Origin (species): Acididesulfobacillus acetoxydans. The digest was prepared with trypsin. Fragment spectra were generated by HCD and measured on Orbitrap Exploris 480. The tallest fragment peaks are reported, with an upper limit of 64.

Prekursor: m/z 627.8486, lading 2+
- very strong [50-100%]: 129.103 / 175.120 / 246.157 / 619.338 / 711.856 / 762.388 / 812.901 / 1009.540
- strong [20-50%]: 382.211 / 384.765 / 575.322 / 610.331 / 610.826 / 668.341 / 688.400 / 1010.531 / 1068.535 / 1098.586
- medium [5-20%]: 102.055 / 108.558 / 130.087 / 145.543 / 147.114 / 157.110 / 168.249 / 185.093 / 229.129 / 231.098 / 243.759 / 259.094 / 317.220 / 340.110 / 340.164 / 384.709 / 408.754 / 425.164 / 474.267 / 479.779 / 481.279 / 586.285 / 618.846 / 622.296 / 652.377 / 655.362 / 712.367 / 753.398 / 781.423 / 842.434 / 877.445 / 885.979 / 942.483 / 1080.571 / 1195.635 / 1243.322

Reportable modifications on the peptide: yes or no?
No reportable modification.

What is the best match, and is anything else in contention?
RGVPLEEVEAR [very strong, 99%]

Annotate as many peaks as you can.
619.338 → p-NH3^2
1009.540 → b9
246.157 → y2
175.120 → y1
382.211 → b7-H2O^2
1098.586 → y10
474.267 → y4
781.423 → b7
942.483 → y8
1080.571 → b10
102.055 → immonium E
157.110 → y1-H2O
618.846 → p-H2O^2
229.129 → y2-NH3
586.285 → y5-NH3
652.377 → b6